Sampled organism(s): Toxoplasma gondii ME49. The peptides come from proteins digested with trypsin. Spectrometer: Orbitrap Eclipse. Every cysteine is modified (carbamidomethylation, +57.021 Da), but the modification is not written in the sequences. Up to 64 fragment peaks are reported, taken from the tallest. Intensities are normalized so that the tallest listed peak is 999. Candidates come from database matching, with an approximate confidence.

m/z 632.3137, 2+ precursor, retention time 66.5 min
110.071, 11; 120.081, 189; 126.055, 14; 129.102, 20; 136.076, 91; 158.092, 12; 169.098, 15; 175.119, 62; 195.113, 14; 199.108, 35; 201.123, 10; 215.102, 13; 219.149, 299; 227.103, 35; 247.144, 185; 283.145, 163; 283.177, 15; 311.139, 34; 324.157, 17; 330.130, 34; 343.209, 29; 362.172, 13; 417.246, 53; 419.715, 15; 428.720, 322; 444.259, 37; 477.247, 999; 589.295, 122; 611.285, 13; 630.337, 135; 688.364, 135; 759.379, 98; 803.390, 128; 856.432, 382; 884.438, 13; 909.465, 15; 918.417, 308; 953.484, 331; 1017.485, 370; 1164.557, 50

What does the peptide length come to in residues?
Number of residues: 11.

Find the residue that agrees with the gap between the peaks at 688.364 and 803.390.
A gap of 115.026 fits aspartate (D), residue mass 115.027.

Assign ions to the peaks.
175.119 [y1 +R]; 417.246 [y3 +LE]; 589.295 [y5 +GD]; 688.364 [y6 +V]; 803.390 [y7 +D]; 918.417 [y8 +D]; 1017.485 [y9 +V]; 1164.557 [y10 +F]; 247.144 [b2 +VF]; 158.092 [y1-NH3]; 219.149 [a2]; 330.130 [internal VDD]; 362.172 [internal FVD]; 120.081 [F immonium]

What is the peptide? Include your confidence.
VFVDDVGDLER - firm
Further peaks fit a co-eluting peptide: YFPPEWTPAR (2+, m/z 632.31): 311.139 [b2]; 343.209 [y3]; 444.259 [y4]; 630.337 [y5]; 759.379 [y6]; 856.432 [y7]; 953.484 [y8]